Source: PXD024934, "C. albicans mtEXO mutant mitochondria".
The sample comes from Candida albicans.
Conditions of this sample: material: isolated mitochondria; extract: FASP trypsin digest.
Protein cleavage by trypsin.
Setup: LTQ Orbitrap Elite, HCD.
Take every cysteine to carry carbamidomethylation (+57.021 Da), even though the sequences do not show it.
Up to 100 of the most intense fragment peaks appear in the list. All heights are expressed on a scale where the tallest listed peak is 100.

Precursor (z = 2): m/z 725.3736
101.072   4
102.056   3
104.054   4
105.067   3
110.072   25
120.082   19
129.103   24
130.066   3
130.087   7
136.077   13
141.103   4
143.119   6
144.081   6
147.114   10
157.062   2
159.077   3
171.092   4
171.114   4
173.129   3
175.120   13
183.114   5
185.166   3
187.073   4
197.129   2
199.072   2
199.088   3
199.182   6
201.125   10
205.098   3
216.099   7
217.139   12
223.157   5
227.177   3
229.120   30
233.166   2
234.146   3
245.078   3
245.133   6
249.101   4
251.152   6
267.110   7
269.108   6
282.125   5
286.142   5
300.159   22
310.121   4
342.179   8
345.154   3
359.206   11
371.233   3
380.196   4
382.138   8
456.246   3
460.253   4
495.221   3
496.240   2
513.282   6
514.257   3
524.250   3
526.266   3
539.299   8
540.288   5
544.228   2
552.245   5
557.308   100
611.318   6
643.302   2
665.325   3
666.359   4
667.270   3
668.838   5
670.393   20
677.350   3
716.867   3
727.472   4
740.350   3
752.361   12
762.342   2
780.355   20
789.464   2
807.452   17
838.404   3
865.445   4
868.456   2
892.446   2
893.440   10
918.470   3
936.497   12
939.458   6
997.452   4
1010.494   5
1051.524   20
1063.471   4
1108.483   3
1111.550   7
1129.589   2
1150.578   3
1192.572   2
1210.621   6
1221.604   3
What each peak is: 175.120 y1+ | 359.206 y3+ | 460.253 y4+ | 557.308 y5+ | 670.393 y6+ | 807.452 y7+ | 936.497 y8+ | 1051.524 y9+ | 526.266 y9++ | 1150.578 y10+ | 611.318 y11++ | 668.838 y12++ | 229.120 b2+ | 300.159 b3+ | 514.257 b5+ | 643.302 b6+ | 780.355 b7+ | 893.440 b8+ | 342.179 y3-NH3+ | 539.299 y5-H2O+ | 540.288 y5-NH3+ | 496.240 b5-H2O+ | 762.342 b7-H2O+ | 201.125 a2+ | 752.361 a7+ | 865.445 a8+ | 716.867 precursor-NH3++ | 143.119 internal-AV-CO | 159.077 internal-DA-CO | 171.114 internal-AV | 187.073 internal-DA | 223.157 internal-HI-CO | 245.078 internal-DE | 249.101 internal-EH-H2O | 251.152 internal-HI | 267.110 internal-EH | 286.142 internal-DAV | 380.196 internal-EHI | 382.138 internal-DEH | 495.221 internal-DEHI | 102.056 immonium E | 110.072 immonium H
Assignment: LDAVDEHIPTPSR (confident)
Elemental formula: C62H100N18O22; Cleavages seen: 11 of 12; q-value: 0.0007; Protein: Elongation factor Tu (TUF1, Q5ABC3); Cleavage: one end was not made by the enzyme; Order taken from the database: P11-S12